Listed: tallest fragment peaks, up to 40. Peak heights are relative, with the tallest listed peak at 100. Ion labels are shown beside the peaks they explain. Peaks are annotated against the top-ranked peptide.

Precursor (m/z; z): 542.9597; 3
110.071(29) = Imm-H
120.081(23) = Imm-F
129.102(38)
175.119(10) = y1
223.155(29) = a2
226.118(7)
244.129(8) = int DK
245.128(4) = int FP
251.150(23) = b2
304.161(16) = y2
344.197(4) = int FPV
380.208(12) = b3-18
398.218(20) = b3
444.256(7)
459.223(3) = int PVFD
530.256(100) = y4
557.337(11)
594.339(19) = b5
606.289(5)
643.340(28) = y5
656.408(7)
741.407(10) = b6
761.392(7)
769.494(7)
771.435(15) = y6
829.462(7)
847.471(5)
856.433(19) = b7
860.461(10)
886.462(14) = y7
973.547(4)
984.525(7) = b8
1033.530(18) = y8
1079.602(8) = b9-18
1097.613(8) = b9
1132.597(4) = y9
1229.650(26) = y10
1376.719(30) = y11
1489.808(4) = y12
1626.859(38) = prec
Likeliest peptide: HIFPVFDKLPEER
Est. probability: 0.99
Elemental formula: C77H115N19O20 | Calculated monoisotopic mass: 1625.8566 Da | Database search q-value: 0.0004

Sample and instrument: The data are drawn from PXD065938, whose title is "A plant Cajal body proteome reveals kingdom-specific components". The sample was sourced from Nicotiana benthamiana. The proteins were cleaved with trypsin. These are deconvoluted peaks, so an ion of higher charge, the precursor included, can appear at its 1+ m/z.